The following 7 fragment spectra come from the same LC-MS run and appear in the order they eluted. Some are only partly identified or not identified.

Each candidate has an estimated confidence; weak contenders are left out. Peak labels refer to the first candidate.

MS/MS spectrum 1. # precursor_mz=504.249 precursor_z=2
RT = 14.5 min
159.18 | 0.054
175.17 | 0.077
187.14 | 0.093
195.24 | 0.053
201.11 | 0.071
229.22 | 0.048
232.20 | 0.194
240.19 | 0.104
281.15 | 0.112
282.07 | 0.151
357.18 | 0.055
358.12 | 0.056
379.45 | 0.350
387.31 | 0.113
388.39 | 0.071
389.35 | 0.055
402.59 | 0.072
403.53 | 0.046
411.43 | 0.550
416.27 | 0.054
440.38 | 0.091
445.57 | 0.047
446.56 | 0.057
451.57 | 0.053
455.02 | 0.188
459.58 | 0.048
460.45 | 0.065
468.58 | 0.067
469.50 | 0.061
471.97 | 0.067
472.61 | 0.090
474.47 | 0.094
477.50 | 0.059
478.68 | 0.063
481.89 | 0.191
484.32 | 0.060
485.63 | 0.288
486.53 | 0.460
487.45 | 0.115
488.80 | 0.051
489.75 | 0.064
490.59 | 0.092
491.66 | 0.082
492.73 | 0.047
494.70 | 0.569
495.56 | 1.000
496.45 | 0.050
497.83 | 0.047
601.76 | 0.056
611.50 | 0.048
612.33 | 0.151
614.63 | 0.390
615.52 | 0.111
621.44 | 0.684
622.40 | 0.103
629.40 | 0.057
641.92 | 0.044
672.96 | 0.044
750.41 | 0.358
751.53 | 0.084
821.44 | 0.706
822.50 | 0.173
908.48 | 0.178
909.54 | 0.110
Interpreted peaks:
* 175.17 = y1 +R
* 232.20 = y2 +G
* 379.45 = y3 +F
* 621.44 = y5 +NQ
* 750.41 = y6 +E
* 821.44 = y7 +A
* 411.43 = y7^2
* 908.48 = y8 +S
* 455.02 = y8^2
* 187.14 = b2 +VS
* 387.31 = b4 +AE
* 629.40 = b6 +NQ
* 240.19 = b3-H2O
* 484.32 = b5-NH3
* 612.33 = b6-NH3
* 159.18 = a2
* 495.56 = p-H2O^2
* 622.40 = y5 iso1
* 751.53 = y6 iso1
* 822.50 = y7 iso1
* 909.54 = y8 iso1
First choice: VSAENQFGR (confident)
Cleavages seen: 7 of 8

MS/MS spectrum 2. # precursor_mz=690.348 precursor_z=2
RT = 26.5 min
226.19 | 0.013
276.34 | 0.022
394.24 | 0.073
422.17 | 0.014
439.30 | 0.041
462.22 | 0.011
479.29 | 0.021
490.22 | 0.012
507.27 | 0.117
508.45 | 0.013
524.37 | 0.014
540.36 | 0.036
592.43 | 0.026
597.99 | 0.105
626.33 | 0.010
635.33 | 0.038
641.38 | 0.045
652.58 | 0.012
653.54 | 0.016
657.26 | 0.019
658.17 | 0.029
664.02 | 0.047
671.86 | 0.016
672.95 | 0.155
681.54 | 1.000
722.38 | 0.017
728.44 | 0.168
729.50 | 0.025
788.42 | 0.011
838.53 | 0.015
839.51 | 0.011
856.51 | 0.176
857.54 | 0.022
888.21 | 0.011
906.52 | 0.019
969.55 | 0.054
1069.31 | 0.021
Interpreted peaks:
* 592.43 = y5
* 788.42 = b8
* 681.54 = p-H2O^2
First choice: LDSASSQVGLM[Oxidation]QK (leaning)

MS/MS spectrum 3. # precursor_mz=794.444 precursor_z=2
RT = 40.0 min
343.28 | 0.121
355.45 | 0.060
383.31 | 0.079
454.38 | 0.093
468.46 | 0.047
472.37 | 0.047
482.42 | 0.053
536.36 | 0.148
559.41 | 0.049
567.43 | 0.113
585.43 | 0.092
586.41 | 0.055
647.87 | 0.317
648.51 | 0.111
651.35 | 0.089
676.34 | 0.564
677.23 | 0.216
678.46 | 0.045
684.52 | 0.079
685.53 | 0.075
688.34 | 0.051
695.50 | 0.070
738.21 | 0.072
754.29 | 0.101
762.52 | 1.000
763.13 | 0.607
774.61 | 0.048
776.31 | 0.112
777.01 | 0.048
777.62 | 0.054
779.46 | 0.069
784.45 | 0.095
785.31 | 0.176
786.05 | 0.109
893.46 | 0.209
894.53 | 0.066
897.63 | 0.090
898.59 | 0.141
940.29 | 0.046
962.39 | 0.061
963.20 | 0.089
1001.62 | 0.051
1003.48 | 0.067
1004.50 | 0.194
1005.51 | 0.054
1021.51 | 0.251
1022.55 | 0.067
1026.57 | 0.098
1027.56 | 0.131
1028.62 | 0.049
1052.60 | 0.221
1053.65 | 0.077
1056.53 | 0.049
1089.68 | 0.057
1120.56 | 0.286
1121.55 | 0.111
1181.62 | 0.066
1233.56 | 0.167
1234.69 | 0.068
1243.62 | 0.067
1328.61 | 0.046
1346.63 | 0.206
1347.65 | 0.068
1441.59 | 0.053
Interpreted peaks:
* 536.36 = y4
* 651.35 = y5 +D
* 779.46 = y6 +Q
* 893.46 = y7 +N
* 1021.51 = y8 +Q
* 1120.56 = y9 +V
* 1233.56 = y10 +L
* 1346.63 = y11 +L
* 468.46 = b4
* 567.43 = b5 +V
* 695.50 = b6 +Q
* 1052.60 = b9 +NQD
* 1181.62 = b10 +E
* 1003.48 = y8-H2O
* 1004.50 = y8-NH3
* 785.31 = p-H2O^2
* 894.53 = y7 iso1
* 1005.51 = y8-NH3 iso1
* 1022.55 = y8 iso1
* 1053.65 = b9 iso1
* 1121.55 = y9 iso1
* 1234.69 = y10 iso1
* 1347.65 = y11 iso1
First choice: IKLLVQNQDEM[Oxidation]LK (confident)
Cleavages seen: 9 of 12

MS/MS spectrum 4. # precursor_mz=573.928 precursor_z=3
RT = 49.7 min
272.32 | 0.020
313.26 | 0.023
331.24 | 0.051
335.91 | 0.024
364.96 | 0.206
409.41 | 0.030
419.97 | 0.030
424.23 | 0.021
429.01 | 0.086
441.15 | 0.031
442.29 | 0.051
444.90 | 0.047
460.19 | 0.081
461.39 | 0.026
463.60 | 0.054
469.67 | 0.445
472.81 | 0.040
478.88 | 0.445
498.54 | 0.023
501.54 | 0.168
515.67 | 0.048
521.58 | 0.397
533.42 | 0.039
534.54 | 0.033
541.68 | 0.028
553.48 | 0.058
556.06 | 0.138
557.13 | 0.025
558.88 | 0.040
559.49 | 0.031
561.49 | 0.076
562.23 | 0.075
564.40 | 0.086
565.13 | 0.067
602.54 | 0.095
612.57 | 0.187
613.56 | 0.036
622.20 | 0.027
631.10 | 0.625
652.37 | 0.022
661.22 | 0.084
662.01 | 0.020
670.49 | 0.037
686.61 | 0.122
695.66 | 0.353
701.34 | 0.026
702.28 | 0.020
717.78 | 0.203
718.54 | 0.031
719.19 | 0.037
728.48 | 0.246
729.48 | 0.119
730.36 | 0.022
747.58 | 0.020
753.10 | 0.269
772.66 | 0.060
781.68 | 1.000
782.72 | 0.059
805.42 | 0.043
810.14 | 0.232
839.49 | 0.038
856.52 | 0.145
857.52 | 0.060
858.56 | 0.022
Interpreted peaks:
* 533.42 = y4
* 670.49 = y5 +H
* 501.54 = y8^2 +IAF
* 558.88 = y9^2 +D
* 602.54 = y10^2 +S
* 631.10 = y11^2 +G
* 695.66 = y12^2 +E
* 753.10 = y13^2 +D
* 781.68 = y14^2 +G
* 521.58 = y14^3
* 810.14 = y15^2 +G
* 331.24 = b4
* 460.19 = b5 +E
* 719.19 = b8 +GSD
First choice: TGGDEGSDIAFHFNPR (confident)
Cleavages seen: 10 of 15

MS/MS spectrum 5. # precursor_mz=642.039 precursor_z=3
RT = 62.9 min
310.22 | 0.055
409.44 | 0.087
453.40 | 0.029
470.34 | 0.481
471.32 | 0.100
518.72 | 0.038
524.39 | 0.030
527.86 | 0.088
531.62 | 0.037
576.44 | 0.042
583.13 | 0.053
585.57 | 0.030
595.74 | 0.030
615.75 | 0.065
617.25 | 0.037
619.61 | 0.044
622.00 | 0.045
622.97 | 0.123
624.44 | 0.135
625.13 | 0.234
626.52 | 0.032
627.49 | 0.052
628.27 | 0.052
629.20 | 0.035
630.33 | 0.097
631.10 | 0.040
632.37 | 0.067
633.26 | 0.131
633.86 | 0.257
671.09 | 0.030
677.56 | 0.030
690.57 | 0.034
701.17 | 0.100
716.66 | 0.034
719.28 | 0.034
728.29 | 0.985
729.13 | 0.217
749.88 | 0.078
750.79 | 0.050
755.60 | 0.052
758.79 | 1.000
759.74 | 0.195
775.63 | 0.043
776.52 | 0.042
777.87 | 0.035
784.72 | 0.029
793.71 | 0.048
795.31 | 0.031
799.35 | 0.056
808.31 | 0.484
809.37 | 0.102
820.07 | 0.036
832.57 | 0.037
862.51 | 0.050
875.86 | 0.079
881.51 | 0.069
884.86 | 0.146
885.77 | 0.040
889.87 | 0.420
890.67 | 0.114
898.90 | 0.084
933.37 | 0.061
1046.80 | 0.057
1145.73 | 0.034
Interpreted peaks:
* 310.22 = y2 +YK
* 409.44 = y3 +V
* 524.39 = y4 +D
* 862.51 = y7 +PLQ
* 622.97 = y10^2 +LRL
* 728.29 = y12^2 +LP
* 884.86 = y15^2 +PTD
* 470.34 = b4
* 701.17 = b12^2
* 758.79 = b13^2 +D
* 808.31 = b14^2 +V
* 889.87 = b15^2 +Y
* 471.32 = b4 iso1
First choice: RPTDLPLRLPLQDVYK (confident)
Cleavages seen: 8 of 15

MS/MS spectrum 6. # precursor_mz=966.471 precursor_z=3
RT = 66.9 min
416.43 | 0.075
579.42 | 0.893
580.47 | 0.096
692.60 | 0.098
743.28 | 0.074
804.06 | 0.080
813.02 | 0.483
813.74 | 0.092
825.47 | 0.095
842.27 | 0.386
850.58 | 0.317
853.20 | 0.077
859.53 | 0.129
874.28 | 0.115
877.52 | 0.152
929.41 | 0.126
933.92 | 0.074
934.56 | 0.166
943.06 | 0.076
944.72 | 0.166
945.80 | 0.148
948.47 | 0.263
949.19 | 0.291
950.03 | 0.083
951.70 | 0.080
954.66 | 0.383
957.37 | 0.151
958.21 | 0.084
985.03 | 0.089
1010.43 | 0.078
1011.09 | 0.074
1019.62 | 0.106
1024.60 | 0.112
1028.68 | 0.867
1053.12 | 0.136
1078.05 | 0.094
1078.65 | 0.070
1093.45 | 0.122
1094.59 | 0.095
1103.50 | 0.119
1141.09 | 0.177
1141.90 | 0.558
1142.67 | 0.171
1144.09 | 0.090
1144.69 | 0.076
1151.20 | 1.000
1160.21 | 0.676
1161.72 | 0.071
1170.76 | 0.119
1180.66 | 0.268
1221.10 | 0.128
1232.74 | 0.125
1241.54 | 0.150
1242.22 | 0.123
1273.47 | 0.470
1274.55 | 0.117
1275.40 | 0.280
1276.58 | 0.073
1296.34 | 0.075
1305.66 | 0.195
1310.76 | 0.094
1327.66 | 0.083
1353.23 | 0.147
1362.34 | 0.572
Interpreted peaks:
* 416.43 = y4
* 934.56 = y21^2
* 1141.90 = y26^2
* 874.28 = b11
* 929.41 = b20^2
* 1241.54 = b29^2
* 1305.66 = b31^2 +GA
* 1362.34 = b32^2 +I
* 1232.74 = b29-H2O^2
* 1353.23 = b32-H2O^2
First choice: LLMGSGGGSGGRAKDTSNNPPGGAGGNGGGAIR (tentative)

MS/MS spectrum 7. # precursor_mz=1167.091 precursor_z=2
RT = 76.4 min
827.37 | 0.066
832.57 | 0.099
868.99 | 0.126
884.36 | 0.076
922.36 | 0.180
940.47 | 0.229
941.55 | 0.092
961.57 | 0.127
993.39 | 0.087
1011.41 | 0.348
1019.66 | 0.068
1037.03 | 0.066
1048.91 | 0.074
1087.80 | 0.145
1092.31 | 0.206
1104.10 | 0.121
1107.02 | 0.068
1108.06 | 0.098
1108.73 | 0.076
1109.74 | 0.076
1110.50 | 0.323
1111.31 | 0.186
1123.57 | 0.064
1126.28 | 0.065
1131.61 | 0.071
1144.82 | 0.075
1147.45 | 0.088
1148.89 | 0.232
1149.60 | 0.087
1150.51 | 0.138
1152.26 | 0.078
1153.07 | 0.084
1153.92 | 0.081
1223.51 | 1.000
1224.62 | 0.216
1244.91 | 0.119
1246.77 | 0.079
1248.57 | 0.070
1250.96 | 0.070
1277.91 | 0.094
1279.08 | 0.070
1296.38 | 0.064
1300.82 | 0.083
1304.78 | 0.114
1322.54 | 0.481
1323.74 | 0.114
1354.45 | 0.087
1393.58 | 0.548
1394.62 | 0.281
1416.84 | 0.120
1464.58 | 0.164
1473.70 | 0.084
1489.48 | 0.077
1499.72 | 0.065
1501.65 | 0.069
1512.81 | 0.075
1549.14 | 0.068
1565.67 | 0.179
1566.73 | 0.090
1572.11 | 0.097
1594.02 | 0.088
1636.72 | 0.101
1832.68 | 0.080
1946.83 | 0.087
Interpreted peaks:
* 832.57 = y7
* 961.57 = y8 +E
* 1223.51 = y10 +DM[Oxidation]
* 1322.54 = y11 +V
* 1393.58 = y12 +A
* 1464.58 = y13 +A
* 1565.67 = y14 +T
* 1636.72 = y15 +A
* 940.47 = b9
* 1011.41 = b10 +A
* 1501.65 = b14
* 1832.68 = b17 +TDD
* 1473.70 = a14
* 1110.50 = b11 or y20^2
* 941.55 = b9 iso1
* 1224.62 = y10 iso1
* 1323.74 = y11 iso1
* 1394.62 = y12 iso1
* 1566.73 = y14 iso1
First choice: ILILDEATAAVDM[Oxidation]ETDDLIQK (confident)
Cleavages seen: 9 of 20

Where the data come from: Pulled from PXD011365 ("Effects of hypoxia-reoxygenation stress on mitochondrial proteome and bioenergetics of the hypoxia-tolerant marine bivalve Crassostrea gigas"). organism=Magallana gigas. The sample: material: gill mitochondria. Proteins were cut into peptides with trypsin. These are CID spectra. Fragment m/z values are accurate only to about 0.5.